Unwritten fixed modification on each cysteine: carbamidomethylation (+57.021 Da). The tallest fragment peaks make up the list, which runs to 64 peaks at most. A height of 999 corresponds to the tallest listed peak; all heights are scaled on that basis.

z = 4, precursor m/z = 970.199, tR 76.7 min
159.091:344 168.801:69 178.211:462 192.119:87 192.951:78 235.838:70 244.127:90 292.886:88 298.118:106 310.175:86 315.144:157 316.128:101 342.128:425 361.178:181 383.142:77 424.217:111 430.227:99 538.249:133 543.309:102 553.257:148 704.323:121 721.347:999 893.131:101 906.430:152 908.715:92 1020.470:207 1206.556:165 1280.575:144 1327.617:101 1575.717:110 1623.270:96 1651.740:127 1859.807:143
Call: DKVSLTCM(ox)ITDFFPEDITVEWQWNGQPAENYK - fairly confident, 90%
Modifications: oxidation on M8 | Elemental formula: C174H253N41O56S2 | Theoretical neutral mass: 3876.7651 Da | Bond coverage: 11 of 31 | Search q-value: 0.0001 | Measured neutral mass: 3876.767 Da | Order not fixed by the main ion series: D1-K2, V3-S4, T6-D11, F12-Q22, G25-Q26, P27-A28, Y31-K32
Matched peaks: y6 721.347; internal-PED 342.128; immonium W 159.091; y9 1020.470; y6^2 361.178; y10 1206.556; internal-WQ 315.144; y8 906.430; y4 553.257; b11 1280.575; y6-17 704.323; y3 424.217; internal-EW-18 298.118; b5 543.309; b22-18^2 1327.617; internal-EW 316.128; b4 430.227; b2 244.127; y2 310.175

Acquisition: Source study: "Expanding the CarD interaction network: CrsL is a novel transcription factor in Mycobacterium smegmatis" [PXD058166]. The sample material stems from Mycolicibacterium smegmatis. The sample: material: cells; genotype: ApeB-FLAG; treatment: anhydrotetracycline induction; dose: 10 ng/mL anhydrotetracycline; time: stationary phase (24 h); medium: Middlebrook 7H9 with 0.2% glycerol and 0.05% Tween 80; extract: anti-FLAG immunoprecipitation eluate. Peptides were generated by digestion with trypsin. Fragmentation by HCD; spectra measured on Orbitrap Fusion Lumos.